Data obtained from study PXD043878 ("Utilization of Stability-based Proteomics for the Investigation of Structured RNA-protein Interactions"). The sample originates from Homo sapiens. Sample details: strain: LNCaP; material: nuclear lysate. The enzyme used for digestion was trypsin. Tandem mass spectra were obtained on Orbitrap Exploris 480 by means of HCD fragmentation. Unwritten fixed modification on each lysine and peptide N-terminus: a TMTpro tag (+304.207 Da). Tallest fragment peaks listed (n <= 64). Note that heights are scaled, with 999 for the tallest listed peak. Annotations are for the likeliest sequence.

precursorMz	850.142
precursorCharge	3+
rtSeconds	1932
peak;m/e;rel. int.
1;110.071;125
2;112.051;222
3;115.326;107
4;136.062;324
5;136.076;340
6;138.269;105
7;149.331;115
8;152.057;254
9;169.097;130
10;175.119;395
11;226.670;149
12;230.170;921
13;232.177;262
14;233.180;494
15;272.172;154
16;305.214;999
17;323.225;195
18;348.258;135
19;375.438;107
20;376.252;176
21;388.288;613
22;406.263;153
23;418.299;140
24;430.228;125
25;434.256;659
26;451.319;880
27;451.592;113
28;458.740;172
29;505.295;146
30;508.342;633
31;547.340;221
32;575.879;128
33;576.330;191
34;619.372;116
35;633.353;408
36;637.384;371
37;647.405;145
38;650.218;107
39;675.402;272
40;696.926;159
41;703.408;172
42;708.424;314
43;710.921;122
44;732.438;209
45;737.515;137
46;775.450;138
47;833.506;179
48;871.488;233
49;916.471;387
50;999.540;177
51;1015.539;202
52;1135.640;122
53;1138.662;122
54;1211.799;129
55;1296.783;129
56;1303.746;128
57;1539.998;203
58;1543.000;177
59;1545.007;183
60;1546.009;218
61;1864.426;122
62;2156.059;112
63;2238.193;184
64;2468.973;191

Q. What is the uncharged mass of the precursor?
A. 2547.404 Da, calculated as (m/z − 1.00728) × 3.

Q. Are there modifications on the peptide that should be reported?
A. Negative.

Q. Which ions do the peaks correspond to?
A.
  305.214 cleaved tag
  451.319 y1+
  434.256 b1+
  508.342 y2+
  637.384 y3+
  136.076 Y immonium
  708.424 y4+
  675.402 b3+
  871.488 y5+
  547.340 b2+
  999.540 y6+
  406.263 a1+
  647.405 a3+
  775.450 b8++
  710.921 b7++
  619.372 y3-H2O+

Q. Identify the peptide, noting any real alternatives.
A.
- ELQKANQEQYAEGK, probability 0.99

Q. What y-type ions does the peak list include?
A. y1, y2, y3, y4, y5 and y6.

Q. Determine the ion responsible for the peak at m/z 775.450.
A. m/z 775.450 = b8++; the first 8 residues (ELQKANQE), charge 2+.